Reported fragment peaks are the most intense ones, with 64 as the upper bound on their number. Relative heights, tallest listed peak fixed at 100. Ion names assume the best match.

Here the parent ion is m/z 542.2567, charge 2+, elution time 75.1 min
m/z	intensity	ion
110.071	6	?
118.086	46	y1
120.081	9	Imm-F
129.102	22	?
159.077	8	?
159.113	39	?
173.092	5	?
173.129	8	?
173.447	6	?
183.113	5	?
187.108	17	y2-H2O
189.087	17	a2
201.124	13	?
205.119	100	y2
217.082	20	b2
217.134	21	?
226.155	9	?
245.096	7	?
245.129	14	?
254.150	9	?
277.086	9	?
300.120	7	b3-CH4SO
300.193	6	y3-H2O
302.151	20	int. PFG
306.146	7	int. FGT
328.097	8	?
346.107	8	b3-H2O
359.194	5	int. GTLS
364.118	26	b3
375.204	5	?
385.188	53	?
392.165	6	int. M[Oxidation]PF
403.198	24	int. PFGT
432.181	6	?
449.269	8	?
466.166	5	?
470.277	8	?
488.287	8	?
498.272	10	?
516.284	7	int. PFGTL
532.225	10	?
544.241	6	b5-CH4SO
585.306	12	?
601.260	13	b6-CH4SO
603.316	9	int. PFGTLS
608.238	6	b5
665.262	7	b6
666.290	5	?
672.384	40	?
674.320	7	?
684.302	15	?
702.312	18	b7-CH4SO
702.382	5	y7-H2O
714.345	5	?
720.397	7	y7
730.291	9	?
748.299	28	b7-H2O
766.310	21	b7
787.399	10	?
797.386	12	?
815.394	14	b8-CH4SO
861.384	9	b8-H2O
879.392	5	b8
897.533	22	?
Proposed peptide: SEM[Oxidation]PFGTLSV
How sure: very strong, 99%
Could also be: none in contention
PTMs: oxidation on M3
Elemental formula: C47H74N10O17S
Explained intensity: 52%
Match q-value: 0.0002
From protein: Ectopic P granules protein 5 homolog (EPG5, Q9HCE0)
Species: Homo sapiens

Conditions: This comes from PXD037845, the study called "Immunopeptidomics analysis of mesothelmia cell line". Source species: Homo sapiens. The peptides were analyzed without enzymatic digestion. Acquisition instrument: Orbitrap Fusion.